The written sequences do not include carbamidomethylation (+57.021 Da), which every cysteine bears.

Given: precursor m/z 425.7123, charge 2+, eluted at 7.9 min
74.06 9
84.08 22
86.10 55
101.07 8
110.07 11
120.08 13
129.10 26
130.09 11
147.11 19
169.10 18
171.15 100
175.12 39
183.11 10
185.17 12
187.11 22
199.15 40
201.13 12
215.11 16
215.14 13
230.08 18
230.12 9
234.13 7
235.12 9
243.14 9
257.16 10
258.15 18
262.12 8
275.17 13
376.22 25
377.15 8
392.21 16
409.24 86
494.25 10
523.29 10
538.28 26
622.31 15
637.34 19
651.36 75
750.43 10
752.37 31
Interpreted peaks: y1 175.12; y4 494.25; y6 622.31; a2 201.13; a3 258.15; immonium T 74.06
Candidate peptides: {"EVGASMTR": "90%"}
Modifications: none | Molecular formula: C33H59N11O13S | Mass error: +10.1 ppm | Share of listed intensity explained: 12% | Cleavages seen: 3 of 7 | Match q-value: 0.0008 | Protein: Glutamine--fructose-6-phosphate aminotransferase [isomerizing] (GFA1, P14742) | Location: 328-335 | Protein's organism: Saccharomyces cerevisiae | Measured neutral mass: 849.410 Da | Stretches of unproven order: E1-V2, G3-A4, S5-T7

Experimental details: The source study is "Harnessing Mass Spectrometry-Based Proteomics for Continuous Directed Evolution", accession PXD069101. Sample source (organism): Saccharomyces cerevisiae. Recorded for this sample: method: nano C18 LC, Orbitrap Fusion DDA, label-free. Proteins were proteolysed with trypsin. These are HCD spectra.